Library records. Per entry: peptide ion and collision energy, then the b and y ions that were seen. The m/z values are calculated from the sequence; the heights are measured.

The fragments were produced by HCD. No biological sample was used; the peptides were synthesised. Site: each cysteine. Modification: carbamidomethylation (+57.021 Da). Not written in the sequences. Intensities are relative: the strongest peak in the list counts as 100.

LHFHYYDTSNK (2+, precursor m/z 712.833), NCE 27
(251.150 100.0) = b2, (1174.516 92.9) = y9, (1027.448 60.5) = y8, (656.291 55.9) = y10 2+, (398.219 51.2) = b3, (890.389 33.6) = y7
(449.235 30.2) = y4, (976.431 26.2) = b7, (587.762 25.2) = y9 2+, (727.326 18.5) = y6, (698.341 14.8) = b5, (261.156 14.6) = y2
(564.262 7.5) = y5, (348.188 7.5) = y3, (147.113 7.0) = y1, (1278.554 6.6) = b10, (535.278 6.6) = b4, (1164.511 6.0) = b9
(582.759 5.0) = b9 2+

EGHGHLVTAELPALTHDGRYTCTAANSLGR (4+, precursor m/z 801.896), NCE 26
(1031.490 100.0) = b10, (687.669 76.4) = y19 3+, (1031.000 74.5) = y19 2+, (516.249 53.3) = b10 2+, (572.791 22.9) = b11 2+, (890.413 22.5) = y16 2+
(839.889 20.1) = y15 2+, (1144.575 15.1) = b11, (725.364 14.1) = y20 3+, (713.846 12.5) = y13 2+, (771.360 12.0) = y14 2+, (982.474 11.1) = y18 2+
(730.363 11.1) = b7, (656.836 10.1) = b13 2+, (946.955 9.5) = y17 2+, (451.728 8.7) = b9 2+, (631.295 7.3) = b6, (713.378 7.0) = b14 2+
(593.945 6.4) = y16 3+, (560.262 5.9) = y15 3+, (621.317 5.7) = b12 2+, (631.639 5.1) = y17 3+, (324.130 5.0) = b3, (825.740 4.5) = y23 3+
(518.211 4.3) = b5, (896.457 4.3) = y25 3+, (1087.542 3.8) = y20 2+, (416.209 3.6) = b8 2+, (789.421 3.6) = y8, (175.119 3.5) = y1
(365.685 3.3) = b7 2+, (902.448 3.2) = b9, (942.143 3.1) = y26 3+, (617.337 3.0) = y6, (831.411 3.0) = b8, (832.431 2.9) = b16 2+
(858.763 2.7) = y24 3+, (381.152 2.6) = b4, (763.902 2.4) = b15 2+, (961.151 2.4) = y27 3+, (792.057 2.3) = y22 3+, (1187.582 2.2) = y22 2+
(546.299 2.1) = y5, (768.378 2.0) = y21 3+, (1152.063 2.0) = y21 2+, (889.945 1.9) = b17 2+, (655.318 1.6) = y18 3+, (316.151 1.1) = b6 2+
(244.126 0.9) = b7 3+

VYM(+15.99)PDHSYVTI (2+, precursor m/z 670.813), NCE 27
(233.150 100.0) = y2, (1108.477 81.6) = b9, (931.452 49.7) = y8, (1009.408 37.3) = b8, (410.174 29.9) = b3, (263.139 23.1) = b2
(1078.487 22.5) = y9, (846.345 18.3) = b7, (132.102 18.2) = y1, (605.266 16.3) = b10 2+, (505.208 16.1) = b8 2+, (1209.525 13.3) = b10
(554.742 9.1) = b9 2+, (759.313 4.6) = b6, (621.279 3.8) = y10 2+, (332.218 3.2) = y3, (423.676 2.6) = b7 2+, (719.372 2.5) = y6
(1241.551 2.5) = y10, (539.747 2.4) = y9 2+, (834.399 0.9) = y7

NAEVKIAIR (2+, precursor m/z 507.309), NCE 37
(600.419 100.0) = y5, (699.488 84.3) = y6, (472.324 83.3) = y4, (186.087 67.7) = b2, (828.530 61.4) = y7, (315.130 53.4) = b3
(359.240 44.1) = y3, (175.119 33.1) = y1, (450.287 21.9) = y8 2+, (300.713 12.3) = y5 2+, (350.247 10.0) = y6 2+, (899.567 8.1) = y8
(288.203 7.9) = y2, (414.769 4.6) = y7 2+, (414.198 3.8) = b4, (655.377 1.8) = b6, (726.414 1.0) = b7

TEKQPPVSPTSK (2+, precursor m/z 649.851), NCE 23
(812.451 100.0) = y8, (487.251 67.6) = b4, (534.806 39.5) = y10 2+, (359.193 22.5) = b3, (940.510 17.1) = y9, (519.277 5.3) = y5
(715.398 5.2) = y7, (432.245 4.8) = y4, (231.098 4.6) = b2, (780.425 3.7) = b7, (867.457 3.0) = b8, (584.304 2.9) = b5
(1068.605 2.9) = y10, (599.327 1.0) = y11 2+, (341.182 0.7) = b6 2+, (147.113 0.6) = y1, (234.145 0.6) = y2

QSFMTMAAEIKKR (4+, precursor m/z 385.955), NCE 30
(408.259 100.0) = y7 2+, (372.740 51.4) = y6 2+, (363.166 44.0) = b3, (473.779 38.7) = y8 2+, (544.393 35.6) = y4, (175.119 35.0) = y1
(431.309 33.3) = y3, (673.436 29.3) = y5, (744.473 24.3) = y6, (815.510 24.3) = y7, (303.214 18.1) = y2, (272.700 15.4) = y4 2+
(337.221 14.2) = y5 2+, (216.098 13.8) = b2, (524.303 8.4) = y9 2+, (494.207 7.4) = b4, (595.254 3.3) = b5, (316.188 1.6) = y8 3+

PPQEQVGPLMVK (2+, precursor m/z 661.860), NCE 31
(946.499 100.0) = b9, (613.334 98.8) = y11 2+, (1077.540 75.0) = b10, (147.113 66.4) = y1, (736.362 56.6) = b7, (246.181 51.3) = y2
(644.380 43.5) = y6, (679.341 34.5) = b6, (1000.550 33.1) = y9, (377.222 29.1) = y3, (580.273 24.7) = b5, (1176.608 23.3) = b11
(452.214 21.7) = b4, (1225.661 19.1) = y11, (743.448 18.3) = y7, (871.507 11.9) = y8, (587.359 11.3) = y5, (1128.608 9.7) = y10
(323.171 9.7) = b3, (195.113 3.2) = b2, (564.808 2.4) = y10 2+

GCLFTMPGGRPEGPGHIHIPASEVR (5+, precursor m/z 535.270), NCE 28
(655.013 100.0) = y19 3+, (622.662 40.8) = y18 3+, (584.648 30.5) = y16 3+, (603.655 21.9) = y17 3+, (218.059 15.4) = b2, (579.260 10.2) = b5
(331.143 7.2) = b3, (710.300 5.7) = b6, (698.694 4.9) = y20 3+, (175.119 3.9) = y1, (478.212 3.0) = b4, (933.490 2.6) = y18 2+
(876.469 2.0) = y16 2+, (904.979 1.8) = y17 2+, (982.016 1.8) = y19 2+, (921.396 1.1) = b9, (539.252 1.0) = b10 2+

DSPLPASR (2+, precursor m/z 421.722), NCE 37
(430.241 100.0) = y4, (640.378 21.3) = y6, (175.119 11.0) = y1, (215.624 10.7) = y4 2+, (543.325 10.3) = y5, (333.188 5.0) = y3
(203.066 4.0) = b2, (262.151 2.9) = y2, (300.119 1.2) = b3, (272.166 0.7) = y5 2+, (320.692 0.5) = y6 2+

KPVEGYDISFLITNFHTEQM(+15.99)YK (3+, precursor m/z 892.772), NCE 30
(1136.562 100.0) = b10, (1314.578 94.2) = y10, (815.360 84.4) = y6, (1249.646 76.3) = b11, (952.419 72.1) = y7, (714.335 59.5) = y11 2+
(625.327 54.0) = b11 2+, (657.793 53.6) = y10 2+, (989.494 52.3) = b9, (147.113 52.0) = y1, (1213.531 50.2) = y9, (226.155 48.5) = b2
(789.378 46.5) = b7, (902.462 25.6) = b8, (1099.488 25.4) = y8, (1427.662 24.5) = y11, (1110.552 22.3) = b19 2+, (550.247 20.7) = y8 2+
(585.270 17.6) = y4, (454.266 16.6) = b4, (310.176 16.3) = y2, (732.393 16.3) = b13 2+, (476.713 15.7) = y7 2+, (325.223 12.7) = b3

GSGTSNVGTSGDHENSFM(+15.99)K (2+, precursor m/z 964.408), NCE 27
(1325.543 100.0) = y12, (603.273 28.2) = b7, (1167.474 26.0) = y10, (908.393 22.7) = y7, (294.148 22.0) = y2, (642.292 21.8) = y5
(813.347 21.1) = y15 2+, (892.381 19.5) = y17 2+, (1268.521 17.6) = y11, (1080.442 17.5) = y9, (1424.611 15.0) = y13, (769.831 13.9) = y14 2+
(528.249 12.8) = y4, (771.334 11.2) = y6, (1286.524 11.1) = b14, (441.217 10.5) = y3, (863.870 10.4) = y16 2+, (1400.567 7.8) = b15
(1538.654 7.1) = y14, (712.809 7.1) = y13 2+, (504.205 6.7) = b6, (1634.668 5.8) = b17, (1625.686 5.7) = y15, (1023.420 5.6) = y8
(891.355 5.6) = b18 2+, (1020.423 5.4) = b12, (1157.482 4.8) = b13, (761.342 4.8) = b9, (660.295 4.7) = b8, (303.130 4.5) = b4
(744.303 4.5) = b16 2+, (390.162 3.6) = b5, (663.275 3.2) = y12 2+, (1487.599 3.0) = b16, (147.113 2.8) = y1